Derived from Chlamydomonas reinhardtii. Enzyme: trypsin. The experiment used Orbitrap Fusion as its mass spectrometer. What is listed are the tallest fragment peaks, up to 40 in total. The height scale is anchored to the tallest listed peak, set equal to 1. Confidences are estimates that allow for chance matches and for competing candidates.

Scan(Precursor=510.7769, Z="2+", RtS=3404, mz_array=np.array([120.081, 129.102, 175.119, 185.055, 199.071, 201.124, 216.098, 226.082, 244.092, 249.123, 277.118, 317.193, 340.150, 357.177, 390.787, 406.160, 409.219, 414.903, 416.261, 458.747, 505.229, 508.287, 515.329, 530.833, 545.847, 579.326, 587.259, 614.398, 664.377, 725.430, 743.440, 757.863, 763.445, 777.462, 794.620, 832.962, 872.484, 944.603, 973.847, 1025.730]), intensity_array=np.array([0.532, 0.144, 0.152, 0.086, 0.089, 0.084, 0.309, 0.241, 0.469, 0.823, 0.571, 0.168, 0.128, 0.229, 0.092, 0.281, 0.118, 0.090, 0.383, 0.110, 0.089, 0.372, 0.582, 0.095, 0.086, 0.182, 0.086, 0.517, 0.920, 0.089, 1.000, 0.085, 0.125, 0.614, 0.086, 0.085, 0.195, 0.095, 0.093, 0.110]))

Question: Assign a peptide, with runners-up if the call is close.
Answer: NELGVVYAR (0.90)

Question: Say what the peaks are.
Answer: 175.119 y1; 216.098 a2; 226.082 b2-H2O; 244.092 b2; 340.150 b3-NH3; 357.177 b3; 409.219 y3; 508.287 y4; 664.377 y6; 777.462 y7

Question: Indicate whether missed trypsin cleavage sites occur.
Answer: None.

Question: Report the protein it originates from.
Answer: Uncharacterized protein (CHLRE_07g312750v5, A8I5Y2), residues 152 to 160.